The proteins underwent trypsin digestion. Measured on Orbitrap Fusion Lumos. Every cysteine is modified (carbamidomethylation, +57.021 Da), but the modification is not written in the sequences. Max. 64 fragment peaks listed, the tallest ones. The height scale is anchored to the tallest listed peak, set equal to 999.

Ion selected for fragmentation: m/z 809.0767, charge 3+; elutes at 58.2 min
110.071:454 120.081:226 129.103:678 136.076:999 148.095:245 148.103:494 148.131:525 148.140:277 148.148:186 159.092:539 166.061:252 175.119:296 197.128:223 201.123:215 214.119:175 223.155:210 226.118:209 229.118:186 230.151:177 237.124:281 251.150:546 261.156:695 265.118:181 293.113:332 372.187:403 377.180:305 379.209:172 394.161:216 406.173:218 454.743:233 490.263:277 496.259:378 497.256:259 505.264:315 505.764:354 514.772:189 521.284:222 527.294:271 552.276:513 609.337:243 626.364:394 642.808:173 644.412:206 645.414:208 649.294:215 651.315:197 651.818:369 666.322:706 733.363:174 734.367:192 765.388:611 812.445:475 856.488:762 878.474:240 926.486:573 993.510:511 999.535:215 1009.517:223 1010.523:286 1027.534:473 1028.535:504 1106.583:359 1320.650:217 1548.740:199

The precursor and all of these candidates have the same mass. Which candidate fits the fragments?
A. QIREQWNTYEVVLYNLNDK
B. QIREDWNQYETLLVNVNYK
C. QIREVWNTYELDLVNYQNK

Best fit: C

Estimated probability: 0.99
Peak identities: 129.103 -> y1-H2O, 136.076 -> immonium Y, 159.092 -> immonium W, 201.123 -> internal EV-CO, 214.119 -> internal VN, 229.118 -> internal EV, 237.124 -> internal TY-CO, 261.156 -> y2, 265.118 -> internal TY, 293.113 -> internal YE, 372.187 -> y3-NH3, 377.180 -> internal VNY, 394.161 -> internal TYE, 406.173 -> internal NYQ, 454.743 -> b7-H2O²⁺, 490.263 -> internal LVNY, 497.256 -> y8²⁺, 505.264 -> b8-H2O²⁺, 505.764 -> b8-H2O²⁺ M+1, 527.294 -> b4, 552.276 -> y4, 609.337 -> b5-NH3, 626.364 -> b5, 649.294 -> y5-NH3, 651.315 -> b10-H2O²⁺, 651.818 -> b10-NH3²⁺, 666.322 -> y5, 765.388 -> y6, 812.445 -> b6, 878.474 -> y7, 926.486 -> b7, 993.510 -> y8, 999.535 -> a8, 1009.517 -> b8-H2O, 1027.534 -> b8, 1028.535 -> b8 M+1, 1106.583 -> y9